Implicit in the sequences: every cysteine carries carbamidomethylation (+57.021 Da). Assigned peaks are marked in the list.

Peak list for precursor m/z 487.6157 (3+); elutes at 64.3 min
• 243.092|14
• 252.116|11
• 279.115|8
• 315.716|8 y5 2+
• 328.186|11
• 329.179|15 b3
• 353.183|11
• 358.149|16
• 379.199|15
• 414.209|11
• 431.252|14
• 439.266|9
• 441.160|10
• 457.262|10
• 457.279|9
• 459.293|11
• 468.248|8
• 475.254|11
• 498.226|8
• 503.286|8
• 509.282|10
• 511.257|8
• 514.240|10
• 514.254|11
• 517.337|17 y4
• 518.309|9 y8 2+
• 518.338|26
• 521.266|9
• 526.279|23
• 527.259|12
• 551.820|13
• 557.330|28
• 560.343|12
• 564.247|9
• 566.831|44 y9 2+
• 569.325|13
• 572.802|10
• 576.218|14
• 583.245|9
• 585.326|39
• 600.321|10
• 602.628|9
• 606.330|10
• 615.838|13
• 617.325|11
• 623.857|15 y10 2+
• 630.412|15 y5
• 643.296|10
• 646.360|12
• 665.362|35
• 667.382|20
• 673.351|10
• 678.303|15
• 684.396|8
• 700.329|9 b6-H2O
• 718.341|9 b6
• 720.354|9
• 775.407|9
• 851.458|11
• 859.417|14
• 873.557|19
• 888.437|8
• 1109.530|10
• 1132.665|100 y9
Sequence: ITNPYELIELKK
Estimated probability: 99%
Modifications: none
Elemental formula: C68H113N15O20
Theoretical neutral mass: 1459.8286 Da
Matched intensity: 26%
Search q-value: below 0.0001
Protein's organism: Flavobacterium johnsoniae
Order not fixed by the main ion series: I1-T2, Y5-E6, E9-K12

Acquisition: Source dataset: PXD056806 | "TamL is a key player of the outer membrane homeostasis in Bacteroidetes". Sample from Flavobacterium johnsoniae. Recorded for this sample: medium: CYE medium. Cleavage enzyme: trypsin. Data were collected on timsTOF Pro.